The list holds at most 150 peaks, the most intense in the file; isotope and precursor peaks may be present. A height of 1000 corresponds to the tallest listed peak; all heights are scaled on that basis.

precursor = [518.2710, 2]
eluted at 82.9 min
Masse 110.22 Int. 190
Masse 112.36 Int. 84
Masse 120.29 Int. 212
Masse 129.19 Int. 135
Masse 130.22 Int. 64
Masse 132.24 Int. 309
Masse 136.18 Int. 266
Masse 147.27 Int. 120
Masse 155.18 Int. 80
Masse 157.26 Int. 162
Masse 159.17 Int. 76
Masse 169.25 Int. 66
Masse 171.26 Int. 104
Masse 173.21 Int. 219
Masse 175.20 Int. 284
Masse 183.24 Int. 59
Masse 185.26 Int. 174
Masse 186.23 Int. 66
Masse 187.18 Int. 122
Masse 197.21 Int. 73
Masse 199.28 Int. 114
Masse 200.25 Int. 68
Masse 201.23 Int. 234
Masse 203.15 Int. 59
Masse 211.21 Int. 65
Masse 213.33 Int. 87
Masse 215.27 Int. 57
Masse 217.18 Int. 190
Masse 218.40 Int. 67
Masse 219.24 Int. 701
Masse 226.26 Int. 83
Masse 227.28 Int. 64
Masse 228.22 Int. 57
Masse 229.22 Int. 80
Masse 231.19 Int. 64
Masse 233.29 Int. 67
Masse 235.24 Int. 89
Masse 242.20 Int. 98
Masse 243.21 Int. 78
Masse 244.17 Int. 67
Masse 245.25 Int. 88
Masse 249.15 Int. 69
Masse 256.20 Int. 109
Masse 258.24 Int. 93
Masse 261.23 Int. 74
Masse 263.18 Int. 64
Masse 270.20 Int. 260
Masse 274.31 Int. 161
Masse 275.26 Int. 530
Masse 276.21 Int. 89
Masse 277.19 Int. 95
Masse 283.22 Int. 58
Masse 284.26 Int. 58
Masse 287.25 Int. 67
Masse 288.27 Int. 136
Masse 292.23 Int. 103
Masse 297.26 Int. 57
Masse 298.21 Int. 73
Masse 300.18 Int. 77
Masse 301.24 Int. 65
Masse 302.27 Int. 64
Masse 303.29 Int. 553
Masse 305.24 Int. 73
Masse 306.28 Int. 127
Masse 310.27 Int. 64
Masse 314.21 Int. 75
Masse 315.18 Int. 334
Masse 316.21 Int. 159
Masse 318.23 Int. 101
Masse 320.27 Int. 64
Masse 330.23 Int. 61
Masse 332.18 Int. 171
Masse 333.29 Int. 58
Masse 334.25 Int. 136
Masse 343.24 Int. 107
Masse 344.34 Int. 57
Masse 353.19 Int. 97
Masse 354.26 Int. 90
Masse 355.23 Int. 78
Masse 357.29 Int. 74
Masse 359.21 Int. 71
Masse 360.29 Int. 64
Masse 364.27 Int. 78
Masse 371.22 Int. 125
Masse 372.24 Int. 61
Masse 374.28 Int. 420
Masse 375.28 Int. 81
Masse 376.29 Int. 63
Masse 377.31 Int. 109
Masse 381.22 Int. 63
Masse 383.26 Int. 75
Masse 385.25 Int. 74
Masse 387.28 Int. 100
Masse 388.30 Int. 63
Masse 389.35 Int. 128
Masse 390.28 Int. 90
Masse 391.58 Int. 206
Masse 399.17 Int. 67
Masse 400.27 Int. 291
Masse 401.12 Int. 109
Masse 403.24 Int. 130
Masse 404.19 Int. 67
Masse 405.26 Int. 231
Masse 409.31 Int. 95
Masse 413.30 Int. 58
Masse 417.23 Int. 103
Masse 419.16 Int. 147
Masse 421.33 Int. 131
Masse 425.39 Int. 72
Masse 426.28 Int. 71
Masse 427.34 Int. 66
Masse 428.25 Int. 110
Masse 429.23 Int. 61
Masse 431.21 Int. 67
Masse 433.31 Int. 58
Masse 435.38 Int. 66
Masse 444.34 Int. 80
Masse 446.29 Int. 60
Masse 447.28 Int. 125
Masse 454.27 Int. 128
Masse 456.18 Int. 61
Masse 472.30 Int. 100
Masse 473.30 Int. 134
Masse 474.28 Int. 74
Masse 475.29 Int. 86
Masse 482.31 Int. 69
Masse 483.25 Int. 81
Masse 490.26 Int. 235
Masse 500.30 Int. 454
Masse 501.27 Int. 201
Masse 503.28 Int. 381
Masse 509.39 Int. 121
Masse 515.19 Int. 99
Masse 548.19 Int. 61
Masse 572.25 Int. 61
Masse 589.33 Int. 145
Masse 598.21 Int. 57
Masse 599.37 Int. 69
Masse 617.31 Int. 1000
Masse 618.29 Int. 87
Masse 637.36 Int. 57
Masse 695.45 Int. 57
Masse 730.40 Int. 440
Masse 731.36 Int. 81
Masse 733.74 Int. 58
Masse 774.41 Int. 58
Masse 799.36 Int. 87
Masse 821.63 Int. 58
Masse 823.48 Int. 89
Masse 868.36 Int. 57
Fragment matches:
132.24: y1+ +L
219.24: y2+ +S
306.28: y3+ +S
303.29: b2+ +[+26.0157]-YL
374.28: b3+ +A
503.28: b4+ +E
617.31: b5+ +N
730.40: b6+ +I
201.23: y2-H2O+
288.27: y3-H2O+
599.37: b5-H2O+
275.26: a2+
509.39: prec-H2O++
136.18: immonium Y
375.28: b3+ isotope
618.29: b5+ isotope
731.36: b6+ isotope
Suggested sequence: [+26.0157]-YLAENISSL (probable, 90%)
Monoisotopic mass: 1034.5284 Da | Mass error: -0.9 ppm | Explained intensity: 29% | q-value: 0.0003 | Precursor neutral mass: 1034.527 Da

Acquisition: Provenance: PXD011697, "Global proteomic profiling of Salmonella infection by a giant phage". The material is from Salmonella phage SPN3US. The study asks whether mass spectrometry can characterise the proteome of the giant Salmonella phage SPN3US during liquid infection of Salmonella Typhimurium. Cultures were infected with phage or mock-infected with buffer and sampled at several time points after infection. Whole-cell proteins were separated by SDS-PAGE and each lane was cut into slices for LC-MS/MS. Sample conditions: material: cells; medium: M9CA medium with glucose. The protein sample was treated with trypsin for digestion. The instrument in this experiment was Orbitrap Fusion Lumos. Fragments were measured at unit resolution, so match them within 0.5 m/z.